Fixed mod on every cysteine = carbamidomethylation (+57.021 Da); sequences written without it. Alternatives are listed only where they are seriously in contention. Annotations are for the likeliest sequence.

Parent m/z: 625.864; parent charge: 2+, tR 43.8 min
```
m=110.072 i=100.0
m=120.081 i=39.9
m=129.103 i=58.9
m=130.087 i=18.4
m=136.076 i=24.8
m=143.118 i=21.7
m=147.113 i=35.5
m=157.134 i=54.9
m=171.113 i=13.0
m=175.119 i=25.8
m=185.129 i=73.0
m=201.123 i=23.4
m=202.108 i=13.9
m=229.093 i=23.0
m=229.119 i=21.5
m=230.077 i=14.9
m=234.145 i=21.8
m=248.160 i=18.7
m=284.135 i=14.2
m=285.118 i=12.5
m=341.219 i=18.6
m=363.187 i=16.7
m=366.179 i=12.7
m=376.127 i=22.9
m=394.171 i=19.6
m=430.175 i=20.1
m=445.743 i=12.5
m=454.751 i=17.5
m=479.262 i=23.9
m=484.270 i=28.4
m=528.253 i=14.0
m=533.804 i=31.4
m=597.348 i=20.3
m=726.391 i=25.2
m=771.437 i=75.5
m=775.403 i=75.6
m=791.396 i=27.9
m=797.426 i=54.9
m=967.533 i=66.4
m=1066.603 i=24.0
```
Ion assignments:
y(1)+ +R 175.119
y(5)+ 597.348
y(6)+ +E 726.391
y(7)+ +A 797.426
y(9)+ +GL 967.533
y(9)++ 484.270
y(10)+ +V 1066.603
y(10)++ 533.804
b(2)+ +AL 185.129
b(4)+ +VG 341.219
a(2)+ 157.134
int GL-CO 143.118
int GL 171.113
Imm-H 110.072
Interpretation: ALVGLAESHVVR (confident)
Modifications: none; Formula: C55H95N17O16; Calculated mass: 1249.7143 Da; Explained intensity: 45%; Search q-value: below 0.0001; From protein: Uncharacterized protein (Esi_0107_0067, D7FHE0); Organism: Ectocarpus siliculosus; Order taken from the database: A1-L2, S8-V11
Apparently also in the isolation window: GGNM[+15.9949]VPAMIDTK/2 at m/z 625.30, with y(1)+ 147.113, b(3)+ 229.093, y(2)+ 248.160, y(3)+ 363.187, b(4)+ 376.127, y(7)+ 775.403

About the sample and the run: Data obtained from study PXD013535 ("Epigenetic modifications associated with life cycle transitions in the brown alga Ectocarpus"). The sample material stems from Ectocarpus siliculosus. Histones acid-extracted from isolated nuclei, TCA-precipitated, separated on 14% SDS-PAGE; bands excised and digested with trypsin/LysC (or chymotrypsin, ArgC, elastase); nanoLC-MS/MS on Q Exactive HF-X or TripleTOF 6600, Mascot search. Sample conditions: strain: Ec32; material: histones from isolated nuclei; extract: acid-extracted histones, SDS-PAGE gel band, protease digest. Digest: trypsin. The mass spectrometer used was Q Exactive HF-X, with HCD as the fragmentation method.